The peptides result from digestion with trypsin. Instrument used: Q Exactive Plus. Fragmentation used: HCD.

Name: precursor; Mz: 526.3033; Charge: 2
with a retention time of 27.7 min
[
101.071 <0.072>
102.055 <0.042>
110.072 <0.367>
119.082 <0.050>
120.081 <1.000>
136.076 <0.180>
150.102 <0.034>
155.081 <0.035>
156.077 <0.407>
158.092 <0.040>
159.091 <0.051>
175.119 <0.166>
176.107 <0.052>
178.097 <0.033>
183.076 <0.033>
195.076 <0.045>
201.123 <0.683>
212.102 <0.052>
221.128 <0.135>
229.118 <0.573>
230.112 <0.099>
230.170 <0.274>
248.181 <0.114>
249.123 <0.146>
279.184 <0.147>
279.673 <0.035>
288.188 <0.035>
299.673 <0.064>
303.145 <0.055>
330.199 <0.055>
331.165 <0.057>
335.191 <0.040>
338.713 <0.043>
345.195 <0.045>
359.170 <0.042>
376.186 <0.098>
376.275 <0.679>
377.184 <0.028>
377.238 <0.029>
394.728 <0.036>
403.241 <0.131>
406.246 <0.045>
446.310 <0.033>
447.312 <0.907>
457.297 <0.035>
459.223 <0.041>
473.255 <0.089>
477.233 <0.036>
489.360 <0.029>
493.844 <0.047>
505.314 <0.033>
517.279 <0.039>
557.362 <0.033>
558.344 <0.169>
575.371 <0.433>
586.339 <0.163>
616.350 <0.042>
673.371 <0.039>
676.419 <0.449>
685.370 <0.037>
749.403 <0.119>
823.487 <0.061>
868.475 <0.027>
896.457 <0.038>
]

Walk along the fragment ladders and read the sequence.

The precursor at m/z 526.3033, charge 2+, has a neutral mass of 1050.592 Da.

Stepping through the y ions from the C-terminus, beginning from water plus a proton (19.018):
y1 376.275: +357.257 = K(+229.16)
y2 447.312: +71.037 = A
y3 575.371: +128.059 = Q
y4 676.419: +101.048 = T
y5 823.487: +147.068 = F
Remaining mass between the last y ion and MH+: 228.11 = tentatively D + L/I, or E + V, or M + P, order unknown

b ladder as read from the N-terminus, with a proton (1.007) as the base:
b2 229.118: +228.111 = tentatively D + L/I, or E + V, or M + P, order unknown
b3 376.186: +147.068 = F
b4 477.233: +101.047 = T
MH+ - H2O - last b ion: 556.36 = a gap of unknown composition

Together the steps give <228.111>FTQAK[TMT6plex], with each open stretch written as its mass.

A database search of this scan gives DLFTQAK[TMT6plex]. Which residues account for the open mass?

228.111: DL, 228.111 by calculation
Total: 1050.591 Da calculated, 1050.592 Da from the precursor.

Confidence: 0.98
Fragment ions:
* 101.071 = Imm-Q
* 120.081 = Imm-F
* 201.123 = a2
* 212.102 = internal TQ-H2O
* 221.128 = internal FT-CO
* 229.118 = b2
* 230.112 = internal TQ
* 230.170 = whole tag
* 249.123 = internal FT
* 330.199 = y4-NH3 2+
* 338.713 = y4 2+
* 359.170 = internal FTQ-H2O
* 376.186 = b3
* 376.275 = y1
* 377.184 = internal FTQ
* 403.241 = y5-H2O 2+
* 447.312 = y2
* 459.223 = b4-H2O
* 477.233 = b4
* 557.362 = y3-H2O
* 558.344 = y3-NH3
* 575.371 = y3
* 676.419 = y4
* 823.487 = y5